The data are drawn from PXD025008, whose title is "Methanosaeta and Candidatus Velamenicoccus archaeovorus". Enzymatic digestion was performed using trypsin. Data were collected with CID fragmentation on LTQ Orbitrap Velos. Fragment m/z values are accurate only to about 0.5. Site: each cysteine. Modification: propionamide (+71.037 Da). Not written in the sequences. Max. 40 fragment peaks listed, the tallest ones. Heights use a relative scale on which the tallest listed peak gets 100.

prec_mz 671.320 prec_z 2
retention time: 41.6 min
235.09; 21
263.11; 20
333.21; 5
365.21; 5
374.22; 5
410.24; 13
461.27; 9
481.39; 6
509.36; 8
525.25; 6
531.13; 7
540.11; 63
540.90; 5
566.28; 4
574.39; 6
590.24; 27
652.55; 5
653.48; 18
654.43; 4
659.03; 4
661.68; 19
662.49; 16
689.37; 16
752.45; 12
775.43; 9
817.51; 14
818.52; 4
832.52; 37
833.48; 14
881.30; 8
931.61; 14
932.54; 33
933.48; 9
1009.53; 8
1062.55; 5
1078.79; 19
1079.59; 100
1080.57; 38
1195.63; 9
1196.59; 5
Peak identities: 235.09: a2 | 263.11: b2 | 333.21: y3 | 410.24: b3 | 461.27: y4 | 525.25: b4 | 540.11: y9^2+ | 590.24: y5 or y10^2+ | 653.48: b5 | 654.43: b5 13C | 689.37: y6 | 752.45: b6 | 817.51: y7 | 818.52: y7 13C | 932.54: y8 | 933.48: y8 13C | 1009.53: b8 | 1079.59: y9 | 1195.63: b10 | 1196.59: b10 13C
Possible sequences:
- YVFDQVEQADK | firm
PTMs: none
Elemental formula: C60H88N14O21
Calculated mass: 1340.6248 Da
Matched intensity: 63%
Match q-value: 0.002
Precursor neutral mass: 1340.625 Da
Specificity: one end was not made by the enzyme